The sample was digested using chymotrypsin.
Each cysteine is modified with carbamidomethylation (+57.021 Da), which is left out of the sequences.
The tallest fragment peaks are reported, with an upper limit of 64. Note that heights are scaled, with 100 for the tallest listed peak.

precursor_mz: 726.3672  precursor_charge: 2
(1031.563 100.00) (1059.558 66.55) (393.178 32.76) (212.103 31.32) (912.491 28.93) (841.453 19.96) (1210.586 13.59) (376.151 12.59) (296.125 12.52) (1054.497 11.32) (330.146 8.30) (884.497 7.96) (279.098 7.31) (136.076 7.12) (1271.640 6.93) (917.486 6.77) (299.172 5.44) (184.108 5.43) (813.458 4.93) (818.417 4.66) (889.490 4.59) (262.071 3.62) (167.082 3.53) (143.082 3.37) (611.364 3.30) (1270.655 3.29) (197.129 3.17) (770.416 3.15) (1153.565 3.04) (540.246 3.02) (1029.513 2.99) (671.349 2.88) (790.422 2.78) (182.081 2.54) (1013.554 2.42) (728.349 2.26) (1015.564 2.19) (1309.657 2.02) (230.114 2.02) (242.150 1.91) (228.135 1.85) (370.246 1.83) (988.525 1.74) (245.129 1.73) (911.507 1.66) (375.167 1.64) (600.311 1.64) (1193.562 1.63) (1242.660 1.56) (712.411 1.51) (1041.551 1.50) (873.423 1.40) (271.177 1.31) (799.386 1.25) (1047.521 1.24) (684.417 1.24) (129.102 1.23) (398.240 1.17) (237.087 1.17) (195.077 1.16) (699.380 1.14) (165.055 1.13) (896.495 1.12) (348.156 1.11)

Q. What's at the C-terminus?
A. Tyrosine (Y)

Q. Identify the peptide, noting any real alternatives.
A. AAVGVGRTEAFPNY
Estimated probability: 0.99
Other contenders: none

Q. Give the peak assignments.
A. 182.081 -> y1+, 296.125 -> y2+, 393.178 -> y3+, 540.246 -> y4+, 1054.497 -> y9+, 1153.565 -> y10+, 1210.586 -> y11+, 1309.657 -> y12+, 143.082 -> b2+, 242.150 -> b3+, 299.172 -> b4+, 398.240 -> b5+, 611.364 -> b7+, 712.411 -> b8+, 841.453 -> b9+, 912.491 -> b10+, 1059.558 -> b11+, 1270.655 -> b13+, 279.098 -> y2-NH3+, 375.167 -> y3-H2O+, 376.151 -> y3-NH3+, 1193.562 -> y11-NH3+, 1041.551 -> b11-H2O+, 271.177 -> a4+, 370.246 -> a5+, 684.417 -> a8+, 813.458 -> a9+, 884.497 -> a10+, 1031.563 -> a11+, 1242.660 -> a13+, 184.108 -> int PN-CO, 212.103 -> int PN, 228.135 -> int AVG, 245.129 -> int FP, 330.146 -> int EAF-H2O, 348.156 -> int EAF, 136.076 -> immonium Y